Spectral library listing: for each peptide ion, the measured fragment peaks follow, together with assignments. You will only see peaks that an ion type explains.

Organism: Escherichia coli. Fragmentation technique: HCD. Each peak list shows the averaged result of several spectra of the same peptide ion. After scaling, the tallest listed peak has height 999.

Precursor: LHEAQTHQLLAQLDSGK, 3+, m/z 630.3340
```
129.10 | 999 [y1-H2O]
130.09 | 448 [y1-NH3]
147.11 | 554 [y1]
187.11 | 542 [y2-NH3]
204.13 | 201 [y2]
223.16 | 226 [a2]
226.12 | 271 [b4 2+]
251.15 | 672 [b2]
291.17 | 424 [y3]
380.19 | 152 [b3]
406.20 | 130 [y4]
473.23 | 446 [b8 2+]
502.25 | 124 [y5-NH3]
519.27 | 113 [y5]
529.77 | 112 [b9 2+]
530.28 | 120 [b9 2+ M+1]
592.64 | 129 [y16 3+]
592.97 | 180 [y16 3+ M+1]
647.32 | 229 [y6]
718.37 | 385 [y7]
755.40 | 134 [y14 2+]
810.92 | 107 [y15-H2O 2+]
817.39 | 115 [b7]
831.46 | 228 [y8]
944.55 | 246 [y9]
945.54 | 111 [y9 M+1]
1072.60 | 115 [y10]
```
Probability correct: 99%

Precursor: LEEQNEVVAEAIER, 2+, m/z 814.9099
```
143.12 | 21 [VA-CO internal]
158.09 | 25 [y1-NH3]
171.11 | 31 [VA internal]
175.12 | 316 [y1]
201.12 | 72 [EV-CO internal]
215.14 | 426 [a2]
216.10 | 22 [NE-CO internal]
226.08 | 62 [NE-H2O internal]
229.12 | 25 [EV internal]
230.11 | 18 [EQ-CO internal]
240.10 | 168 [EQ-H2O internal]
241.08 | 92 [EE-H2O internal]
243.11 | 60 [QN internal]
243.13 | 524 [b2]
244.09 | 135 [NE internal]
258.11 | 147 [EQ internal]
259.09 | 61 [EE internal]
272.12 | 44 [AEA internal]
287.13 | 41 [y2-NH3]
304.16 | 120 [y2]
343.16 | 88 [NEV internal]
369.14 | 58 [EEQ-H2O internal]
371.19 | 55 [VAEA internal]
372.18 | 114 [b3]
387.15 | 56 [EEQ internal]
417.25 | 100 [y3]
442.23 | 31 [NEVV internal]
488.28 | 304 [y4]
500.23 | 65 [b4]
597.25 | 82 [b5-NH3]
599.31 | 28 [y5-H2O]
614.28 | 42 [b5]
617.33 | 215 [y5]
620.32 | 55 [y11-H2O 2+]
688.36 | 760 [y6]
726.29 | 79 [b6-NH3]
743.32 | 75 [b6]
787.43 | 999 [y7]
825.37 | 31 [b7-NH3]
842.39 | 44 [b7]
886.50 | 698 [y8]
997.53 | 42 [y9-H2O]
1015.54 | 341 [y9]
1112.56 | 49 [y10-NH3]
1129.58 | 539 [y10]
1239.63 | 23 [y11-H2O]
1240.62 | 93 [y11-NH3]
1257.65 | 149 [y11]
1368.68 | 39 [y12-H2O]
1369.67 | 46 [y12-NH3]
1386.69 | 159 [y12]
```
Probability correct: 99%

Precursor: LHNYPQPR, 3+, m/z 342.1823
```
84.04 | 373 [Q-NH3 immonium]
86.10 | 999 [L/I immonium]
87.06 | 60 [N immonium]
101.07 | 226 [Q immonium]
110.07 | 218 [H immonium]
112.09 | 185 [R-NH3 immonium]
136.08 | 939 [Y immonium]
136.59 | 67 [y2 2+]
157.11 | 59 [y1-H2O]
158.09 | 119 [y1-NH3]
175.12 | 810 [y1]
240.63 | 92 [y4-NH3 2+]
249.15 | 67 [y4 2+]
251.15 | 384 [b2]
255.14 | 90 [y2-NH3]
272.17 | 869 [y2]
365.19 | 350 [b3]
383.20 | 211 [y3-NH3]
400.23 | 82 [y3]
497.28 | 72 [y4]
500.26 | 114 [a4]
528.26 | 283 [b4]
```
Probability correct: 99%